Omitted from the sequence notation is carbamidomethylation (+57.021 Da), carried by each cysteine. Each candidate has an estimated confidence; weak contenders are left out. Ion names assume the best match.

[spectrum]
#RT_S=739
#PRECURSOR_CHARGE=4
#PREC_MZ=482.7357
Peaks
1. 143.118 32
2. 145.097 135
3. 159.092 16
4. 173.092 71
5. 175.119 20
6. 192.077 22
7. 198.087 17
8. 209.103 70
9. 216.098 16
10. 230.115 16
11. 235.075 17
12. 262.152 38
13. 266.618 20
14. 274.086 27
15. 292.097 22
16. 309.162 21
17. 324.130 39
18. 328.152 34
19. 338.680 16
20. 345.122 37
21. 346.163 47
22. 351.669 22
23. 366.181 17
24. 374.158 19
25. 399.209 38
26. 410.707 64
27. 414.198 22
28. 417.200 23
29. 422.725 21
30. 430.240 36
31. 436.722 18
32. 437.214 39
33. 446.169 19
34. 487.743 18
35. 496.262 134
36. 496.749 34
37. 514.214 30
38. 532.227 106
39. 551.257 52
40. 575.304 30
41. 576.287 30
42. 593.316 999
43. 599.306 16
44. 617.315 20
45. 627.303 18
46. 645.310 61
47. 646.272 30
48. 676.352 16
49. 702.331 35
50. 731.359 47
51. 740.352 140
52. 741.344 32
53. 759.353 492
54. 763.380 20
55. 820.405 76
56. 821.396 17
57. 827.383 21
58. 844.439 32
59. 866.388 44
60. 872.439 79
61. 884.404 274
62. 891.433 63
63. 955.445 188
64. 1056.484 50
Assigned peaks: 175.119 -> y1, 262.152 -> y2, 399.209 -> y3, 496.262 -> y4, 593.316 -> y5, 740.352 -> y6, 827.383 -> y7, 414.198 -> y7 2+, 884.404 -> y8, 955.445 -> y9, 1056.484 -> y10, 209.103 -> b2, 346.163 -> b3, 417.200 -> b4, 532.227 -> b5, 266.618 -> b5 2+, 645.310 -> b6, 702.331 -> b7, 351.669 -> b7 2+, 759.353 -> b8, 872.439 -> b9, 436.722 -> b9 2+, 575.304 -> y5-H2O, 576.287 -> y5-NH3, 676.352 -> y6-CH4SO, 763.380 -> y7-CH4SO, 820.405 -> y8-CH4SO, 866.388 -> y8-H2O, 328.152 -> b3-H2O, 514.214 -> b5-H2O, 627.303 -> b6-H2O, 741.344 -> b8-H2O, 617.315 -> a6, 731.359 -> a8, 844.439 -> a9, 145.097 -> internal TA-CO, 173.092 -> internal TA, 198.087 -> internal AGS-H2O, 216.098 -> internal AGS, 230.115 -> internal TAG, 235.075 -> internal SM(+15.99), 274.086 -> internal GSM(+15.99)-H2O, 292.097 -> internal GSM(+15.99), 324.130 -> internal HAD, 437.214 -> internal HADI
Best hit: AHHADIGGITAGSM(+15.99)PPHSR - 0.99
Modified residues: oxidation on M14
Precursor mass error: +0.9 ppm
Matched intensity: 87%
Backbone bonds with an ion: 17 of 18
Protein: 5-oxoprolinase (SMACR_03136, A0A8S8ZXX1)
Taxon: Sordaria macrospora
Measured neutral mass: 1926.914 Da
Order taken from the database: A1-H2

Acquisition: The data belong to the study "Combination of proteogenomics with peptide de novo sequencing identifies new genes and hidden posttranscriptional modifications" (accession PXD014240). In terms of species, the sample is from Sordaria macrospora. The sample: strain: R19027 (wild type); genotype: wild type; genome: PRJNA391581; material: mycelium; time: 7 days; medium: BMM liquid medium; method: trypsin digestion, pH 8. Digestion protease: trypsin.